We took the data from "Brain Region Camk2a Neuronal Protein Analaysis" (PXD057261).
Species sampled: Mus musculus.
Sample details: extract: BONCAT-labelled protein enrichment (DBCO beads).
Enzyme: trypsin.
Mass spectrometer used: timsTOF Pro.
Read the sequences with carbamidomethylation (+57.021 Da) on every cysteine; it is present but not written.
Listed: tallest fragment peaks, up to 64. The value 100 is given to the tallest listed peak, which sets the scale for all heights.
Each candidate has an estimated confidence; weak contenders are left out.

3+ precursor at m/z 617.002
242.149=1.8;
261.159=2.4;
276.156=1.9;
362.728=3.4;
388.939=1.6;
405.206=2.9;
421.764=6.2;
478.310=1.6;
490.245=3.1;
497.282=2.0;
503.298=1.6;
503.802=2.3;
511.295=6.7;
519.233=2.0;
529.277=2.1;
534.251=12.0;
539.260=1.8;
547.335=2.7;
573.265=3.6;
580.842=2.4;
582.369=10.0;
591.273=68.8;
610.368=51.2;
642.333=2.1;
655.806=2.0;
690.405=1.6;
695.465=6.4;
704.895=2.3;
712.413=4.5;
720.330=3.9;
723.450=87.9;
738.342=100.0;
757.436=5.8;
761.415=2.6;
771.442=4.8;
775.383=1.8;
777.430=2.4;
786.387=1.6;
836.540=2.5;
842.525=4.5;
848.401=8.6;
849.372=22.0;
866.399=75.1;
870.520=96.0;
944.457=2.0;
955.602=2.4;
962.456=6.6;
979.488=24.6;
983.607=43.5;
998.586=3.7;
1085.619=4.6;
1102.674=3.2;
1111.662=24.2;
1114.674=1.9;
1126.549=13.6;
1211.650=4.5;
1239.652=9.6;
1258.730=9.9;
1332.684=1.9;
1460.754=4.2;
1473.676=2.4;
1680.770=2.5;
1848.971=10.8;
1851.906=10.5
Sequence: LRSPGVLFLQFGEETR [99%]
PTMs: none
Molecular formula: C84H133N23O24
Calculated monoisotopic mass: 1847.9894 Da
Bond coverage: 9 of 15
Protein: SRC kinase signaling inhibitor 1 (Srcin1, Q9QWI6)
Taxon: Mus musculus
Observed mass: 1847.984 Da
Order not shown by the fragments: L1-G5, E14-R16
Explained peaks:
242.149=1.8 internal LQ;
261.159=2.4 internal LF;
276.156=1.9 unassigned;
362.728=3.4 unassigned;
388.939=1.6 unassigned;
405.206=2.9 y3;
421.764=6.2 unassigned;
478.310=1.6 unassigned;
490.245=3.1 y8^2+;
497.282=2.0 unassigned;
503.298=1.6 unassigned;
503.802=2.3 unassigned;
511.295=6.7 b5;
519.233=2.0 unassigned;
529.277=2.1 unassigned;
534.251=12.0 y4;
539.260=1.8 unassigned;
547.335=2.7 b10-18^2+;
573.265=3.6 y5-18;
580.842=2.4 unassigned;
582.369=10.0 a6;
591.273=68.8 y5;
610.368=51.2 b6;
642.333=2.1 unassigned;
655.806=2.0 unassigned;
690.405=1.6 unassigned;
695.465=6.4 unassigned;
704.895=2.3 unassigned;
712.413=4.5 unassigned;
720.330=3.9 y6-18;
723.450=87.9 b7;
738.342=100.0 y6;
757.436=5.8 unassigned;
761.415=2.6 unassigned;
771.442=4.8 unassigned;
775.383=1.8 unassigned;
777.430=2.4 unassigned;
786.387=1.6 unassigned;
836.540=2.5 unassigned;
842.525=4.5 a8;
848.401=8.6 unassigned;
849.372=22.0 y7-17;
866.399=75.1 y7;
870.520=96.0 b8;
944.457=2.0 unassigned;
955.602=2.4 a9;
962.456=6.6 y8-17;
979.488=24.6 y8;
983.607=43.5 b9;
998.586=3.7 unassigned;
1085.619=4.6 unassigned;
1102.674=3.2 unassigned;
1111.662=24.2 b10;
1114.674=1.9 unassigned;
1126.549=13.6 y9;
1211.650=4.5 unassigned;
1239.652=9.6 unassigned;
1258.730=9.9 b11;
1332.684=1.9 unassigned;
1460.754=4.2 unassigned;
1473.676=2.4 unassigned;
1680.770=2.5 unassigned;
1848.971=10.8 unassigned;
1851.906=10.5 unassigned